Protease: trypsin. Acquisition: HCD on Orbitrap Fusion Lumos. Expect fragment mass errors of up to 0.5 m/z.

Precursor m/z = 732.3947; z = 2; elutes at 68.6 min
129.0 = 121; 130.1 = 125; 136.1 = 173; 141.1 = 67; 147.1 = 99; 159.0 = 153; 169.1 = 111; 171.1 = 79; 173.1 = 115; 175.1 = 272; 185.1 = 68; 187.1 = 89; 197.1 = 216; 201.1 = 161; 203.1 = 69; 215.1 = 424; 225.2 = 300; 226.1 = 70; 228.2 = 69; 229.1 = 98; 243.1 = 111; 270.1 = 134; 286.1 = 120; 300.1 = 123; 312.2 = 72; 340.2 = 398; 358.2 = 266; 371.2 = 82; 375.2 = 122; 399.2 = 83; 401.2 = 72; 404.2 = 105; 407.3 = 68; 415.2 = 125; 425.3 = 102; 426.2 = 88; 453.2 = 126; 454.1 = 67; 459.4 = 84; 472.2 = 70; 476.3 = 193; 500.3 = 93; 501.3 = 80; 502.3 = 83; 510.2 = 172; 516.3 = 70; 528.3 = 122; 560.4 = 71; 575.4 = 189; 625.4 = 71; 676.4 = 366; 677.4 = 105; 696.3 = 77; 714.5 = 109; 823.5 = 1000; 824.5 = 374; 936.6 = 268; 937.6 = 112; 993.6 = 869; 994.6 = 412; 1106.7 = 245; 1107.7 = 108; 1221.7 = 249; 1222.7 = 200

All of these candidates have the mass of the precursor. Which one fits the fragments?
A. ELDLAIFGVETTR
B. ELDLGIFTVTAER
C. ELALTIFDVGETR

B; ELDLGIFTVTAER.

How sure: very high
Peak assignments: y1 at 175.1; a2 at 215.1; b2-H2O at 225.2; b2 at 243.1; y2-H2O at 286.1; b3-H2O at 340.2; b3 at 358.2; y3 at 375.2; b4-H2O at 453.2; y4-NH3 at 459.4; y4 at 476.3; a5 at 500.3; b5 at 528.3; y5 at 575.4; y6 at 676.4; y6 isotope at 677.4; y7 at 823.5; y7 isotope at 824.5; y8 at 936.6; y8 isotope at 937.6; y9 at 993.6; y9 isotope at 994.6; y10 at 1106.7; y10 isotope at 1107.7; y11 at 1221.7; y11 isotope at 1222.7